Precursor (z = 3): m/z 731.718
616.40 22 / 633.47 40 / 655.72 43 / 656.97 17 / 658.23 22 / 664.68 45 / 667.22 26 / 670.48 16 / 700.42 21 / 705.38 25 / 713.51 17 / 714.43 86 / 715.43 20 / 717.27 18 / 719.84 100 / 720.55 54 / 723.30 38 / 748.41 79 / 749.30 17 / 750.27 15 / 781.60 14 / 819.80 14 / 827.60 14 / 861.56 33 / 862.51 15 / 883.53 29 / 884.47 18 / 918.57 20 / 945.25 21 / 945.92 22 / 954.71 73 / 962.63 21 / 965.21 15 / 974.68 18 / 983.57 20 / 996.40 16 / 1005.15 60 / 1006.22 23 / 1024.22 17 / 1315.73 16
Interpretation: AITPDFSEISGLTIDGNTLTK [90%]
PTMs: none
Formula: C96H157N23O35
Monoisotopic mass: 2192.1212 Da
Intensity explained: 46%
Bonds covered: 8 of 20
Observed mass: 2192.132 Da
Ion assignments: 633.47 y6 | 748.41 y7 +D | 861.56 y8 +I | 962.63 y9 +T | 954.71 y18²⁺ | 1005.15 y19²⁺ +T | 974.68 b9 | 723.30 b14²⁺ | 1024.22 b20²⁺ | 616.40 b12²⁺ or y6-NH3 | 667.22 y13²⁺ or b13²⁺ | 714.43 b7-H2O or b14-H2O²⁺ | 749.30 y7+i | 862.51 y8+i

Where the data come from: The study's record names Bathymodiolus thermophilus and Bathymodiolus azoricus. The sample: material: gill tissue. The protease here was trypsin. Fragment m/z values are accurate only to about 0.5.